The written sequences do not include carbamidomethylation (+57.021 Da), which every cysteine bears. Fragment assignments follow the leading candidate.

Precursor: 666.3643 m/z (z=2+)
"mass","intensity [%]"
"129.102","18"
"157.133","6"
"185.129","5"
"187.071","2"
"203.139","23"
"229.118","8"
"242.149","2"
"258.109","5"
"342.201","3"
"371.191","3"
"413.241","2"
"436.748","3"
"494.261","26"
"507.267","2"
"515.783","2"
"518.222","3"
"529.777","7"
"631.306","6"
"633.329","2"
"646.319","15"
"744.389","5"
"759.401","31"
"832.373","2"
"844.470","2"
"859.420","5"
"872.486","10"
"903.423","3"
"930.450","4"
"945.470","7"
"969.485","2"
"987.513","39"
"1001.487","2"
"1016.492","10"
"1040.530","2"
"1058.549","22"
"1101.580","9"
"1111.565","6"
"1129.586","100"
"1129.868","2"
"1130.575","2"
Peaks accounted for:
203.139 y2+ +IA
646.319 b6+
759.401 b7+ +L
872.486 b8+ +L
436.748 b8++
987.513 b9+ +D
494.261 b9++
1058.549 b10+ +A
529.777 b10++
1129.586 b11+ +A
185.129 y2-H2O+
1040.530 b10-H2O+
187.071 DA internal
229.118 LD internal
242.149 GAL internal
258.109 DAA internal
342.201 LLD internal
371.191 LDAA internal
413.241 ALLD internal
518.222 PEYGA internal
631.306 PEYGAL internal
What it could be:
* KPEYGALLDAAIA [very strong, 99%]
PTMs: none
Chemical formula: C61H98N14O19
Error: +0.6 ppm
Explained intensity: 77%
Cleavages seen: 6 of 12
Protein: Transaldolase (SMACR_05032, A0A8S9A325)
Residues: 46-58
Specificity: one end was not made by the enzyme

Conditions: Sample from Sordaria macrospora. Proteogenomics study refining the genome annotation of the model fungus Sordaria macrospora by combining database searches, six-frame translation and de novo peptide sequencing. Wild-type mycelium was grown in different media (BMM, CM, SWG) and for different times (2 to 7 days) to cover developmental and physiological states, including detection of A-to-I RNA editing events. Sample conditions: strain: R19027 (wild type); genotype: wild type; genome: PRJNA391581; material: mycelium; time: 7 days; medium: BMM liquid medium; method: trypsin digestion, pH 8. Proteins were cut into peptides with trypsin.